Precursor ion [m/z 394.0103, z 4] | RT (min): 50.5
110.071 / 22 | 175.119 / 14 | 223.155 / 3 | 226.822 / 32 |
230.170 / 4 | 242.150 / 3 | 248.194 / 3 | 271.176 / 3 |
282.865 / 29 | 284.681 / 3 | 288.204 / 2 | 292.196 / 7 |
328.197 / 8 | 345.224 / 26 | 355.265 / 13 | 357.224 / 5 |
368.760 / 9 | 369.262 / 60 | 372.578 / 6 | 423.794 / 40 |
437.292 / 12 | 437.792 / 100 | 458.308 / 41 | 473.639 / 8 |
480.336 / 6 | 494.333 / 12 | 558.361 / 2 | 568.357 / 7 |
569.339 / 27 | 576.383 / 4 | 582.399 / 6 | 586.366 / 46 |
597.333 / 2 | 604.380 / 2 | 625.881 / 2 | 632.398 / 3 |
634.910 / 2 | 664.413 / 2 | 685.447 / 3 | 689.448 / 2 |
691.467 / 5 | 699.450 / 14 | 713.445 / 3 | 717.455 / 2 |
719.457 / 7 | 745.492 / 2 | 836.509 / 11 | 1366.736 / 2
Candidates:
  (tmtpro)-K(tmtpro)HIQLGLR, very high
Mods: a TMTpro tag on the N-terminus and a TMTpro tag on K1; Explained intensity: 65%; Protein match: Putative exonuclease (Bd3140, Q6MIL5); Protein's organism: Bdellovibrio bacteriovorus; Measured neutral mass: 1572.012 Da; Stretches of unproven order: none
Fragment assignments:
* 110.071 = H immonium
* 175.119 = y1
* 242.150 = internal IQ
* 271.176 = y2-NH3
* 288.204 = y2
* 292.196 = b2(3+)
* 328.197 = y3-NH3
* 345.224 = y3
* 369.262 = b1(2+)
* 372.578 = b4(3+)
* 437.792 = b2(2+)
* 458.308 = y4
* 494.333 = b3(2+)
* 558.361 = b4(2+)
* 569.339 = y5-NH3
* 586.366 = y5
* 699.450 = y6
* 836.509 = y7

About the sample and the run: The sample derives from Bdellovibrio bacteriovorus HD100. The sample: strain: HD100 and K-12 MG1655; material: cell pellet; genotype: wild type; medium: Ca/HEPES buffer. Protease used: trypsin. Run on Orbitrap Fusion Lumos.